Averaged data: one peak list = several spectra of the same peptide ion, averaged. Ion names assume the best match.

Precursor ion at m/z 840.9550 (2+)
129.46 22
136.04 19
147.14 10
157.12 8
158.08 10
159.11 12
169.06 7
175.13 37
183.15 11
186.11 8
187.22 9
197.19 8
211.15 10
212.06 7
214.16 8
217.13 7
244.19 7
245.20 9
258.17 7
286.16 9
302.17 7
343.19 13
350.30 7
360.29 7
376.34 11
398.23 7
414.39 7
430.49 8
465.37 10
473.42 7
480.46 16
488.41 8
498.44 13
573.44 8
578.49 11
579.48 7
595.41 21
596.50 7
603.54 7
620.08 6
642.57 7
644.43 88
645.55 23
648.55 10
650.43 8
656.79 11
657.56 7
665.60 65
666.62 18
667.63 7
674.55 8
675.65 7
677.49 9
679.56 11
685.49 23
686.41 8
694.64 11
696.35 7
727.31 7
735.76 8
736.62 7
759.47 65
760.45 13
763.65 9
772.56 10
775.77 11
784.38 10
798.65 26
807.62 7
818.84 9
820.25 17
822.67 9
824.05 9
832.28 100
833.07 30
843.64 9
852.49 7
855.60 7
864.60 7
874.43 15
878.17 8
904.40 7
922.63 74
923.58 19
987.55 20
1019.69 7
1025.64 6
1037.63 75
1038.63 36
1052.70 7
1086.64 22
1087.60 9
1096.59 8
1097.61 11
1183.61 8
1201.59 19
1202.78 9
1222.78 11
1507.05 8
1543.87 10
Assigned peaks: 175.13 y1, 360.29 y4, 573.44 y7, 644.43 y8, 759.47 y9, 874.43 y10, 987.55 y11, 1086.64 y12, 1201.59 y13, 679.56 y14^2, 784.38 y16^2, 211.15 b2, 480.46 b4, 595.41 b5, 694.64 b6, 807.62 b7, 922.63 b8, 1037.63 b9, 1222.78 b12, 157.12 y1-18, 158.08 y1-17, 286.16 y3-17, 343.19 y4-17, 498.44 y6-18, 1183.61 y13-18, 578.49 b5-17, 677.49 b6-17, 1019.69 b9-18, 183.15 a2, 832.28 precursor-18^2, 596.50 b5 isotope, 645.55 y8 isotope, 760.45 y9 isotope, 923.58 b8 isotope, 1038.63 b9 isotope, 1087.60 y12 isotope, 1202.78 y13 isotope
Proposed sequence: LPLRDVLDDAGGVGGAR, probability 0.99
PTMs: none
Calculated monoisotopic mass: 1679.8955 Da
Intensity explained: 56%
Residues whose order the peaks leave open: G14-A16

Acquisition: The sample analysed here came from Zea mays. Dissociation method: HCD. MS2 resolution: low (0.5 m/z tolerance).